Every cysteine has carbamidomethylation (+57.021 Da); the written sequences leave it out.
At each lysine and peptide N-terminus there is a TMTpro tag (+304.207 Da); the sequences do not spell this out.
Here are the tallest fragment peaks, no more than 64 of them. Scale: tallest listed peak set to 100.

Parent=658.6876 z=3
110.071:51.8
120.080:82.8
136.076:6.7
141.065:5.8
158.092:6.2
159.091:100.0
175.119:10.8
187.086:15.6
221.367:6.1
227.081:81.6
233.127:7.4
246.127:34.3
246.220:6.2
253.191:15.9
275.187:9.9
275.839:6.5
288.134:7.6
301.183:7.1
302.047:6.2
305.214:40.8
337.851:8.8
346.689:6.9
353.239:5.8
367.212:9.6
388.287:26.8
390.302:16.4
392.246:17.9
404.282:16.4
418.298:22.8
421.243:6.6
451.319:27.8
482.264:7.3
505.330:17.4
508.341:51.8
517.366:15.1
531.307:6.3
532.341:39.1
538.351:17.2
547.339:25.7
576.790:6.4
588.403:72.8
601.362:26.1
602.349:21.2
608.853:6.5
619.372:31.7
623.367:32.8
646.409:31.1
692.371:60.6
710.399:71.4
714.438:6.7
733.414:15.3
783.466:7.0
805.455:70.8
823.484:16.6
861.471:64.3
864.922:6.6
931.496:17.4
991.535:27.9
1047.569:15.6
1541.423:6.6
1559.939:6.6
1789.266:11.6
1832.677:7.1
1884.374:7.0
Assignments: y1+ +K 451.319, y2+ +G 508.341, y3+ +D 623.367, y4+ +S 710.399, y5+ +L 823.484, b1+ +V 404.282, b2+ +Q 532.341, b3+ +C 692.371, b4+ +L 805.455, b5+ +W 991.535, y7-NH3++ 576.790, immonium W 159.091, intact tag 305.214
First choice: VQCLWCLSDGK
Reliability: 99%
PTMs: only the fixed ones
Formula: C74[13C]14H142N18[15N]4O24S2
Theoretical neutral mass: 1973.0360 Da
Error: +2.5 ppm
Explained intensity: 37%
Cleavages seen: 10 of 10
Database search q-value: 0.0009
Protein match: WD repeat-containing protein 26 (Wdr26, F1LTR1)
Position in protein: 341-351
Measured neutral mass: 1973.041 Da

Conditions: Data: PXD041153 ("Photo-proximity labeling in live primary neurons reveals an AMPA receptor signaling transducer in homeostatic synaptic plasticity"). The sample was prepared from Rattus norvegicus. Conditions of this sample: material: primary neurons. Protease for the digest: trypsin. The instrument used was Orbitrap Exploris 480. These are deconvoluted peaks, so an ion of higher charge, the precursor included, can appear at its 1+ m/z.